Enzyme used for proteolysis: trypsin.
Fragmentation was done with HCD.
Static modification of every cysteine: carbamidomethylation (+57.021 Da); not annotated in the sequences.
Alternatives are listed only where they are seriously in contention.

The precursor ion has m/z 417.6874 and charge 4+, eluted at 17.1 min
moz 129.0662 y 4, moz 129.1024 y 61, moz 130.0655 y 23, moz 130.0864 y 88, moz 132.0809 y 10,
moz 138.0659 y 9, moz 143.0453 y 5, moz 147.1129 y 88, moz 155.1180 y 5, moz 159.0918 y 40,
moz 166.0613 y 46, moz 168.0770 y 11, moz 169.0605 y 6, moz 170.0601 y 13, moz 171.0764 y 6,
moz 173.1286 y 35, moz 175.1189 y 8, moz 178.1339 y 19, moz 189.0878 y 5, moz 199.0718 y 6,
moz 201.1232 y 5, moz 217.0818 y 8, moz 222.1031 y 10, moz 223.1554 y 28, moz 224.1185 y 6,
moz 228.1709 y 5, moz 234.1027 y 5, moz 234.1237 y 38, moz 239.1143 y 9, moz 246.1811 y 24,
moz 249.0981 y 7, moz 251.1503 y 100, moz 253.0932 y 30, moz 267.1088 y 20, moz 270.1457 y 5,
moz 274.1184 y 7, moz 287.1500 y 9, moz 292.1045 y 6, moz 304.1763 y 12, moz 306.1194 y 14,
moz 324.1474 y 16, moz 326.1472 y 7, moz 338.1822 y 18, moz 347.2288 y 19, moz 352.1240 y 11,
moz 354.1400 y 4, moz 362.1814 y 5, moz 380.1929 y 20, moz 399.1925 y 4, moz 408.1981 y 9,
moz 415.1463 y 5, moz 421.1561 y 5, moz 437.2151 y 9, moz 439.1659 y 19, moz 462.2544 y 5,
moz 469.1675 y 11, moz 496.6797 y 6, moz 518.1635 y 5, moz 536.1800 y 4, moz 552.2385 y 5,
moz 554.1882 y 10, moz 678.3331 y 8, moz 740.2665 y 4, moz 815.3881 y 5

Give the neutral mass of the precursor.
1666.720 Da [(m/z − 1.00728) × 4].

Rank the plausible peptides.
#1 LHEGDDWHDTDTVK [very high, 99%]

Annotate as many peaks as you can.
251.1503 b2 | 147.1129 y1 | 130.0864 y1-NH3 | 129.1024 y1-H2O | 159.0918 imm. W | 173.1286 int TV-CO | 253.0932 int HD | 223.1554 a2 | 246.1811 y2 | 267.1088 int HE | 380.1929 b3 | 347.2288 y3 | 324.1474 int WH | 469.1675 int HDTD | 239.1143 int HE-CO | 437.2151 b4 | 408.1981 y7²⁺ | 217.0818 int DT | 678.3331 y6 | 249.0981 int HE-H2O | 199.0718 int DT-H2O | 228.1709 y2-H2O | 552.2385 b5 | 201.1232 int TV | 462.2544 y4 | 815.3881 y7 | 362.1814 b3-H2O | 189.0878 int DT-CO | 354.1400 int HDT | 399.1925 y7-H2O²⁺